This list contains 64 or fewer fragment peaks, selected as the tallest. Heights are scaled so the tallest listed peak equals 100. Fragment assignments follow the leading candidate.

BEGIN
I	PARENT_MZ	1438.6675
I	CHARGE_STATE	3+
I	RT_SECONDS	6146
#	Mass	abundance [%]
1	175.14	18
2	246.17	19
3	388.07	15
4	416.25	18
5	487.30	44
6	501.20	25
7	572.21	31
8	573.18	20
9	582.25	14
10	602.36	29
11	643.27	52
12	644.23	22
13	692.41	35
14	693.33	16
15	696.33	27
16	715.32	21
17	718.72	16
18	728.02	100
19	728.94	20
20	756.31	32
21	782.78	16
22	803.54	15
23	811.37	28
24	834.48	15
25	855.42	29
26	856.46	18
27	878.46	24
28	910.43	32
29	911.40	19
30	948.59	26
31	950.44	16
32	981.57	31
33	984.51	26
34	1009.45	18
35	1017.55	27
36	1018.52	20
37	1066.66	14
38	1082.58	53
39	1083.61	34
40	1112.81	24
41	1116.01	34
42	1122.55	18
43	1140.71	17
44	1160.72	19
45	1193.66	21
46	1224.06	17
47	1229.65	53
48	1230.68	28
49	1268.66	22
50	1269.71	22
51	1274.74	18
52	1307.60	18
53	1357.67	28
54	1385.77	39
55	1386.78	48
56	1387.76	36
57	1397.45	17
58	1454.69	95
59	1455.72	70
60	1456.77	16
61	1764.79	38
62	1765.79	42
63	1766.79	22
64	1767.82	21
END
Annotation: 175.14 [y1 +R] | 246.17 [y2 +A] | 416.25 [y4 +GL] | 487.30 [y5 +A] | 602.36 [y6 +D] | 715.32 [y7 +L] | 878.46 [y8 +Y] | 981.57 [y9 +C] | 1082.58 [y10 +T] | 1229.65 [y11 +F] | 1357.67 [y13 +GA] | 1454.69 [y14 +P] | 728.02 [y14(2+)] | 692.41 [b6] | 855.42 [b7 +Y] | 984.51 [b8 +E] | 1268.66 [b11 +GQV] | 1009.45 [b18(2+)] | 1066.66 [b19(2+) +N] | 1116.01 [b20(2+) +V] | 1224.06 [b22(2+) +ES] | 693.33 [b6 isotope] | 856.46 [b7 isotope] | 1083.61 [y10 isotope] | 1269.71 [b11 isotope] | 1455.72 [y14 isotope]
Best hit: FGMDKIYEGQVEVN[Deamidated]GGEYNVESIDGQPGAFTCYLDAGLAR [0.50]; alternatively FGMDKIYEGQVEVNGGEYNVESIDGQPGAFTCYLDAGLAR as its M+1 isotope [0.25]
The extra dalton could be deamidation or an isotope peak.
Observed mass: 4312.981 Da

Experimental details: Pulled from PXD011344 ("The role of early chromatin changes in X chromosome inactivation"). The sample is from Mus musculus. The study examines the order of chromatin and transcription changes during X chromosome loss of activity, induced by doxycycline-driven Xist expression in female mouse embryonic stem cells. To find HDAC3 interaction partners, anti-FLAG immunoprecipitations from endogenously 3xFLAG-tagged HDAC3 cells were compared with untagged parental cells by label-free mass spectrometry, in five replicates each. The sample: strain: TX1072 female embryonic stem cell line or derived clone; material: embryonic stem cell nuclear extract; extract: anti-FLAG immunoprecipitation, on-bead digest. For digestion, trypsin was used. Peptides were fragmented with HCD and the spectra were recorded on Orbitrap Fusion. Expect fragment mass errors of up to 0.5 m/z.